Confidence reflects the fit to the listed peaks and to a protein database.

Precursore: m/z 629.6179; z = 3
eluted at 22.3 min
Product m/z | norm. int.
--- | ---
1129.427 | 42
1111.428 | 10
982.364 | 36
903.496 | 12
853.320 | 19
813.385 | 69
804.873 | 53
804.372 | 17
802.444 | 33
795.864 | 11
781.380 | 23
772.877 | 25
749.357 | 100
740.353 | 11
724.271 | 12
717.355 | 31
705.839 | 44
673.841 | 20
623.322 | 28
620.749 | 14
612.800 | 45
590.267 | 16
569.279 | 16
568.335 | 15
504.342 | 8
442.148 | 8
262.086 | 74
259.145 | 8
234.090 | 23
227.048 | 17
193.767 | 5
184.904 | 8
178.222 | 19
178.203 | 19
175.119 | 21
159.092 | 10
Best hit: TC(cam)QSWSSM(ox)TPHQHKR - 0.99
Mods: carbamidomethylation on C2 and oxidation on M8
Monoisotopic mass: 1885.8312 Da
Intensity explained: 65%
Bond coverage: 9 of 14
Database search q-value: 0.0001
From protein: Apolipoprotein(a) (LPA, P14417)
Organism: Macaca mulatta
Precursor neutral mass: 1885.832 Da
Peak labels: 159.09 is imm(W), 175.12 is y1, 234.09 is a2, 262.09 is b2, 568.34 is y4, 569.28 is y9 2+, 612.80 is y10 2+, 673.84 is y11-CH4SO 2+, 705.84 is y11 2+, 717.36 is y12-CH4SO 2+, 740.35 is y12-H2O 2+, 749.36 is y12 2+, 802.44 is y6, 804.37 is y13-H2O 2+, 804.87 is y13-NH3 2+, 813.39 is y13 2+, 903.50 is y7

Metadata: The origin of the sample is Macaca mulatta. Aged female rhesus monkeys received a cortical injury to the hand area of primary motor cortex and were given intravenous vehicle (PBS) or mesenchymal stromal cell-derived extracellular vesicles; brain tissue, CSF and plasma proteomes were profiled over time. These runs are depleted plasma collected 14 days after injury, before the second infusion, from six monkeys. Experimental condition: material: depleted plasma; health: cortical injury of primary motor cortex; time: 14 days after injury (before second infusion). enzyme=trypsin. Fragmentation: HCD; instrument: Orbitrap Fusion Lumos.